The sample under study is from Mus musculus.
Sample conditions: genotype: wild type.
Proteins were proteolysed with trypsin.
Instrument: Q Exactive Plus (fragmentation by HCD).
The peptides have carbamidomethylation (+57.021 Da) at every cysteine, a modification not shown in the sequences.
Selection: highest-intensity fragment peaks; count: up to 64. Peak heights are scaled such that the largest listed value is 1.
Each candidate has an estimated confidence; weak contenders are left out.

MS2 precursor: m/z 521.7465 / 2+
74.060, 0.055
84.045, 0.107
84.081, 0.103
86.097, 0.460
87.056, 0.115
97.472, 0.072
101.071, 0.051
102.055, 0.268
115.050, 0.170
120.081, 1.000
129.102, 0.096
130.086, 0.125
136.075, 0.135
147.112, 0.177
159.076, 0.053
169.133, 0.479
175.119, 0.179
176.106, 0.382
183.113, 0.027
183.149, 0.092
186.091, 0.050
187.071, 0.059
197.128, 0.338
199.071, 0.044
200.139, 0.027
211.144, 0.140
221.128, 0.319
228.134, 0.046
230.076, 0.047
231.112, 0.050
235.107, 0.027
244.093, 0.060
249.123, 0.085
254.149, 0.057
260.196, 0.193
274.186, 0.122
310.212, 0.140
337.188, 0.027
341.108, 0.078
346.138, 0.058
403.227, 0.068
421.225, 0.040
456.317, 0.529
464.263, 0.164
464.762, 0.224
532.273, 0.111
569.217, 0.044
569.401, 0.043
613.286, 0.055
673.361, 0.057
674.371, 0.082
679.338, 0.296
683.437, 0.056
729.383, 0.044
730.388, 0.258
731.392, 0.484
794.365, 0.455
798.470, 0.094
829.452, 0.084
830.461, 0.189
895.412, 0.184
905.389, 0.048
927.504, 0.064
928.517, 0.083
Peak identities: 175.119 [y1], 274.186 [y2], 403.227 [y3], 532.273 [y4], 679.338 [y5], 794.365 [y6], 895.412 [y7], 249.123 [b2], 231.112 [b2-H2O], 346.138 [b3-H2O], 221.128 [a2], 74.060 [immonium T], 84.045 [immonium E-H2O], 102.055 [immonium E], 120.081 [immonium F]
Candidate sequences:
- FTDFEEVR, 0.99
Modified residues: none
Elemental formula: C47H67N11O16
Precursor mass error: +1.7 ppm
Explained intensity: 34%
Cleavages seen: 7 of 7
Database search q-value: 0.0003
Species: Mus musculus
Observed mass: 1041.478 Da